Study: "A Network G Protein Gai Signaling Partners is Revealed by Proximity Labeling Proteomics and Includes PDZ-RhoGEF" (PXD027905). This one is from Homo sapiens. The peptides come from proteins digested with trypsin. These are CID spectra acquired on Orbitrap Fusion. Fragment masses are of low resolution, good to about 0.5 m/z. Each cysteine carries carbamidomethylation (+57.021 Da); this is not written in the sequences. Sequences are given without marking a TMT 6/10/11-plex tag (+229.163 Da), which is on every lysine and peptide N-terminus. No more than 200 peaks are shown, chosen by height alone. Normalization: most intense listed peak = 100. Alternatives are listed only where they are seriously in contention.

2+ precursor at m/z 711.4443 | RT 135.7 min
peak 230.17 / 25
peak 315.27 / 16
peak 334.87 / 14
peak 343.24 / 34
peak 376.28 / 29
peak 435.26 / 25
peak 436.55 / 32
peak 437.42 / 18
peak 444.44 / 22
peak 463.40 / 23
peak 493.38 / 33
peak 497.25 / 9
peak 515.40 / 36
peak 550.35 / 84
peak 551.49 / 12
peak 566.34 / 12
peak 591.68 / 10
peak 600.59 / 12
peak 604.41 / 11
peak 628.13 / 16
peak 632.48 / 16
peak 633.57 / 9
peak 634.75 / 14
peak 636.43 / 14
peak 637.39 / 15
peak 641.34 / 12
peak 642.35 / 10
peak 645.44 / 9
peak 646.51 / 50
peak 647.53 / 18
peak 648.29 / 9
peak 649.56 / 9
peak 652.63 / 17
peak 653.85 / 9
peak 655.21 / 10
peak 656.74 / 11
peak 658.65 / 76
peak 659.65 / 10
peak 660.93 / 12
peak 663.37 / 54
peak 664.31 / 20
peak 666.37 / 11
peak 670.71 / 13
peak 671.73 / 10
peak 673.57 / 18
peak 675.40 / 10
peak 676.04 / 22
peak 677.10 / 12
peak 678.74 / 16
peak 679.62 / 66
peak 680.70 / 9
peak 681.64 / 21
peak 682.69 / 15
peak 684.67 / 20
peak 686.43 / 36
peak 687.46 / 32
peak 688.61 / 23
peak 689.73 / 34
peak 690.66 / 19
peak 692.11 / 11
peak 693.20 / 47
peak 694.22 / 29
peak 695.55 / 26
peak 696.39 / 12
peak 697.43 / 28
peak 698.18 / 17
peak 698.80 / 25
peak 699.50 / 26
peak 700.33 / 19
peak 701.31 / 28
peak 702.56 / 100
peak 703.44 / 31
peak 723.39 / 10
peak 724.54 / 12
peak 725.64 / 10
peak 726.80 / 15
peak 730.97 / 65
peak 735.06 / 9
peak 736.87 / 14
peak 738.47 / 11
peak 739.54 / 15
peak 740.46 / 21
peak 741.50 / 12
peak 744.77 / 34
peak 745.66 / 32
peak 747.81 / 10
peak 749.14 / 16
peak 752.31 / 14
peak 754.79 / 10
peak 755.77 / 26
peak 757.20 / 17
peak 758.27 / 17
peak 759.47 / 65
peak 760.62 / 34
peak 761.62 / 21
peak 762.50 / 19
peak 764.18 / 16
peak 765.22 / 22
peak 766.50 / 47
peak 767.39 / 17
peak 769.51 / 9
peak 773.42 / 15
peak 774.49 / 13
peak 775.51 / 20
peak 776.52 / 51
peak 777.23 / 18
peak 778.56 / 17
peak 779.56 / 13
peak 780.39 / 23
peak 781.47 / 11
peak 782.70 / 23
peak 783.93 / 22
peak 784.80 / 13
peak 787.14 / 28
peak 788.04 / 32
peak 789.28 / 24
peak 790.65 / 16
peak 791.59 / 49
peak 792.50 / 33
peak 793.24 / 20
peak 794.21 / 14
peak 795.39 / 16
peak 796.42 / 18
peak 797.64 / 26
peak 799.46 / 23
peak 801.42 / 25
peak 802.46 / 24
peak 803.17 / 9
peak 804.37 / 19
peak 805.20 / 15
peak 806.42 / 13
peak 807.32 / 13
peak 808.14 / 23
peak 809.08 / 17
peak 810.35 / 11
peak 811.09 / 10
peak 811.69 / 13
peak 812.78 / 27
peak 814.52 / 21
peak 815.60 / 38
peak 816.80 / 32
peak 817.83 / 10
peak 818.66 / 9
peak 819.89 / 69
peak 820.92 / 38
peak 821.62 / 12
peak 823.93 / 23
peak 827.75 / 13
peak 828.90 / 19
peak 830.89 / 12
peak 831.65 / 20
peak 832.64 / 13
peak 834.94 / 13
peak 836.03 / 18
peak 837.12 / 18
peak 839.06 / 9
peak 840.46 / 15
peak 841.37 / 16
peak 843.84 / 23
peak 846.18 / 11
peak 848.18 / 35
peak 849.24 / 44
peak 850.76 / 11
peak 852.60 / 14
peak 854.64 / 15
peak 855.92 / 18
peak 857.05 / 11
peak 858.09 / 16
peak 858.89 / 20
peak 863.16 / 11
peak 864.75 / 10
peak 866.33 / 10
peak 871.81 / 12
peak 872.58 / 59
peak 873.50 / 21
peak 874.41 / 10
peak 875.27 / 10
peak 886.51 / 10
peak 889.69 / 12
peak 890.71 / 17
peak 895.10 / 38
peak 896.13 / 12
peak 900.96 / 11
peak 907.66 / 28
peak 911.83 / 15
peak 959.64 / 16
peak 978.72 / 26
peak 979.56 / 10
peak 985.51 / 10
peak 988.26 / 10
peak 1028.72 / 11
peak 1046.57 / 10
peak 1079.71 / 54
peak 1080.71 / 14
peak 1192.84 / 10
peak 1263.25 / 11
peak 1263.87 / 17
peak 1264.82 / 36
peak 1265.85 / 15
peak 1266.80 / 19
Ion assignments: a_1 = 315.27, b_1 = 343.24, y_1 = 376.28, y_2 = 463.40, b_3 = 515.40, y_3 = 550.35, y_3 isotope = 551.49, b_4 = 646.51, b_4 isotope = 647.53, y_4 = 663.37, y_4 isotope = 664.31, p-H2O++ = 702.56, b_5 = 759.47, b_5 isotope = 760.62, y_5 = 776.52, b_6 = 872.58, b_6 isotope = 873.50, b_7 = 959.64, b_8 = 1046.57, y_8 = 1079.71, y_8 isotope = 1080.71
Match: LTAMLISSK (very high, 99%)
Formula: C58[13C]8H118N12[15N]2O17S
Theoretical neutral mass: 1420.8729 Da
Precursor mass error: +0.8 ppm
Organism: Homo sapiens